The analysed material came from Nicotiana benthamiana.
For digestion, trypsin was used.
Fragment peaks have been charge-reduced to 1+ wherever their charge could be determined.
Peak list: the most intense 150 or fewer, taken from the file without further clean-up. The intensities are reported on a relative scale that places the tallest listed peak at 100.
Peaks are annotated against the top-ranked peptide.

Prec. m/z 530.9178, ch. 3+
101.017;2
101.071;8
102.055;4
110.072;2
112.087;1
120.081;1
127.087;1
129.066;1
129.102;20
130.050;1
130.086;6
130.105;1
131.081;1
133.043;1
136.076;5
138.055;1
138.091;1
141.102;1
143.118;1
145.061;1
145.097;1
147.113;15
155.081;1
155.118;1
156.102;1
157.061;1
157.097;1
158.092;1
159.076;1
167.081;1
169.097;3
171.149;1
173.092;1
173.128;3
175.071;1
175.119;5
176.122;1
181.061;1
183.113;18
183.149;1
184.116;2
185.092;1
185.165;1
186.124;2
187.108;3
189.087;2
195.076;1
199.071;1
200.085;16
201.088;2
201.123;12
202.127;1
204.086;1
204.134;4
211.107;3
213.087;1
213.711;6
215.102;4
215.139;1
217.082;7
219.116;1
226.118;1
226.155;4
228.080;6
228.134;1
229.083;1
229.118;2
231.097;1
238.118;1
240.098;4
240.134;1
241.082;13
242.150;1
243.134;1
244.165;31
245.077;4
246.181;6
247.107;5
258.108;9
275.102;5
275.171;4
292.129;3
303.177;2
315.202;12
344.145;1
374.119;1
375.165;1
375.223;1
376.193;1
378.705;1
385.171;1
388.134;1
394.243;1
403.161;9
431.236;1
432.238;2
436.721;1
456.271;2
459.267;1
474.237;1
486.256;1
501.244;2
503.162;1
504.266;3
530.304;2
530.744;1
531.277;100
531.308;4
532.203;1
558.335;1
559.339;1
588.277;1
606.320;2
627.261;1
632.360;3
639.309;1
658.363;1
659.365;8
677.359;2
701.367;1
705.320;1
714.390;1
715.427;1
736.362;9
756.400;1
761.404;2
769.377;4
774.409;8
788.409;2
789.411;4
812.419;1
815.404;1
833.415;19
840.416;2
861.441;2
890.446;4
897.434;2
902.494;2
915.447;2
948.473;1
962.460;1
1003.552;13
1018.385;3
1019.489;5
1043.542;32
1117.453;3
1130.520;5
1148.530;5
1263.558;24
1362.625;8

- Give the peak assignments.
  m/z 147.113: y1 +K
m/z 246.181: y2 +V
m/z 375.223: y3 +E
m/z 504.266: y4 +E
m/z 632.360: y5 +K
m/z 761.404: y6 +E
m/z 890.446: y7 +E
m/z 1019.489: y8 +E
m/z 1148.530: y9 +E
m/z 1263.558: y10 +D
m/z 1362.625: y11 +V
m/z 229.118: b2 +EV
m/z 129.102: y1-18
m/z 130.086: y1-17
m/z 486.256: y4-18
m/z 436.721: y7-18^2
m/z 501.244: y8-18^2
m/z 1130.520: y9-18
m/z 211.107: b2-18
m/z 102.055: a1
m/z 201.123: a2
m/z 344.145: internal-VDE
m/z 374.119: internal-DEE
m/z 388.134: internal-EEE
m/z 503.162: internal-DEEE
m/z 130.105: y1-18 13C
m/z 202.127: a2 13C

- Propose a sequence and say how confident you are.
  EVVDEEEEKEEVK (99%)

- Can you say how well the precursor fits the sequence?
  The mass error is +0.5 ppm, as the calculated m/z is 530.9176.

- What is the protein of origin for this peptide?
  Protein CHUP1, chloroplastic (LOC104213916, A0A1U7VIU9, Nicotiana sylvestris), residues 59 to 71 (shared; other genes: 2).